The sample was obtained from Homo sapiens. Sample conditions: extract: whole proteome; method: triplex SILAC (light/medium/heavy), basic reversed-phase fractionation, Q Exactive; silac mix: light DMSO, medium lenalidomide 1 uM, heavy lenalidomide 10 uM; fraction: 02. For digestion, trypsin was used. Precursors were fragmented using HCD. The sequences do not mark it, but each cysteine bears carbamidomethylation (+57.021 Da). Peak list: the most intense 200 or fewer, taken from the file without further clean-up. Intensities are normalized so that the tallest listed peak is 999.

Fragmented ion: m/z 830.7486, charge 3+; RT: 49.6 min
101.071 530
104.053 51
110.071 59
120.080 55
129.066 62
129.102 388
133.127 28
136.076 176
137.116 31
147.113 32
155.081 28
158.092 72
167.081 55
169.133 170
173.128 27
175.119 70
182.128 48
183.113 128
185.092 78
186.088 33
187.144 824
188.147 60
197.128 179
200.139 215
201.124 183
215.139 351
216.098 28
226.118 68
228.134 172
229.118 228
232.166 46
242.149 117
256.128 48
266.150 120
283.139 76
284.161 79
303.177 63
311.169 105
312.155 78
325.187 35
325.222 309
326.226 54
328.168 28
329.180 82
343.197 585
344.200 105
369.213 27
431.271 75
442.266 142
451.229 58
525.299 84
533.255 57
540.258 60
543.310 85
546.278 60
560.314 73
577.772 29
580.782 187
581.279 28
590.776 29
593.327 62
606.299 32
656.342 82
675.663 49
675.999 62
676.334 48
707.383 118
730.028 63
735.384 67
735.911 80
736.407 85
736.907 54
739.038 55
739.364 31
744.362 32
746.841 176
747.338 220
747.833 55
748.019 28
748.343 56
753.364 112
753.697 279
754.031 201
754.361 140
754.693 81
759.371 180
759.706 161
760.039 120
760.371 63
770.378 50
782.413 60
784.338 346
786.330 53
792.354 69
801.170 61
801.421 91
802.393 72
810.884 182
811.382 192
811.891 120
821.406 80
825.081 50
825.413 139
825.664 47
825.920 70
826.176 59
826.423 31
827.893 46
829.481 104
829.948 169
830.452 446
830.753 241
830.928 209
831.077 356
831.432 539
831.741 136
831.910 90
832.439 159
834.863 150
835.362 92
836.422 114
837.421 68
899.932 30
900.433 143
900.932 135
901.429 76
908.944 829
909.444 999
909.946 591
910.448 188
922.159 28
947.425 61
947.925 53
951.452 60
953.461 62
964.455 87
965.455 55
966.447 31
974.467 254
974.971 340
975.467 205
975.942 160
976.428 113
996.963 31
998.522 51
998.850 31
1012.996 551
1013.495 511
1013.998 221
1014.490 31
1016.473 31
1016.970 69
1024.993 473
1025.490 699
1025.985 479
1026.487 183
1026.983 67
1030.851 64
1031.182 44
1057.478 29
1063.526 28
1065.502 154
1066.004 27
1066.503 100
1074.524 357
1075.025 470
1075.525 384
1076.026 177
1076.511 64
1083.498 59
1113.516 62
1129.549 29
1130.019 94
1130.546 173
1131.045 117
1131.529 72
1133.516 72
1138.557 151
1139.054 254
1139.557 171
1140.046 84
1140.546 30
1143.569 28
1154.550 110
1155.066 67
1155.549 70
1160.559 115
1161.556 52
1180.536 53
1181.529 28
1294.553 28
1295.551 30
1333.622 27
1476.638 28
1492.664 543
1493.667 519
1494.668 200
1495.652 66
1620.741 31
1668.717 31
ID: TLQVTMPVKPTNDNDEFEKQR, 0.99
Modified residues: none
Formula: C106H172N30O37S
Calculated mass: 2489.2220 Da
Error: +0.8 ppm
Bond coverage: 16 of 20
Species: Homo sapiens
Measured neutral mass: 2489.224 Da
Order not shown by the fragments: T1-L2, P7-V8, P10-T11, N12-D13
Annotation: 175.12: y1, 303.18: y2, 431.27: y3, 560.31: y4, 707.38: y5, 836.42: y6, 951.45: y7, 1065.50: y8, 533.26: y8(2+), 1294.55: y10, 1492.66: y12, 746.84: y12(2+), 810.88: y13(2+), 908.94: y15(2+), 974.47: y16(2+), 1024.99: y17(2+), 1074.52: y18(2+), 1138.56: y19(2+), 759.37: y19(3+), 215.14: b2, 343.20: b3, 442.27: b4, 543.31: b5, 158.09: y1-NH3, 899.93: y15-H2O(2+), 900.43: y15-NH3(2+), 1016.47: y17-NH3(2+), 1129.55: y19-H2O(2+), 197.13: b2-H2O, 325.19: b3-H2O, 525.30: b5-H2O, 656.34: b6-H2O, 187.14: a2, 173.13: internal VT-CO, 183.11: internal VT-H2O, 200.14: internal QV-CO, 201.12: internal VT, 216.10: internal TN, 228.13: internal QV, 242.15: internal LQ, 311.17: internal QVT-H2O, 325.22: internal PVK, 328.17: internal MPV, 329.18: internal QVT, 101.07: imm. Q, 104.05: imm. M, 120.08: imm. F, 188.15: a2 13C, 326.23: internal PVK 13C, 344.20: b3 13C, 747.34: y12(2+) 13C, 759.71: y19(3+) 13C, 760.04: y19(3+) 13C2, 760.37: y19(3+) 13C3, 811.38: y13(2+) 13C, 837.42: y6 13C, 900.93: y15-NH3(2+) 13C, 901.43: y15-NH3(2+) 13C2, 909.44: y15(2+) 13C, 909.95: y15(2+) 13C2, 910.45: y15(2+) 13C3, 974.97: y16(2+) 13C, 975.47: y16(2+) 13C2, 1016.97: y17-NH3(2+) 13C, 1025.49: y17(2+) 13C, 1025.99: y17(2+) 13C2, 1026.49: y17(2+) 13C3, 1066.50: y8 13C, 1075.03: y18(2+) 13C, 1075.53: y18(2+) 13C2, 1076.03: y18(2+) 13C3, 1139.05: y19(2+) 13C, 1139.56: y19(2+) 13C2, 1295.55: y10 13C, 1493.67: y12 13C, 1494.67: y12 13C2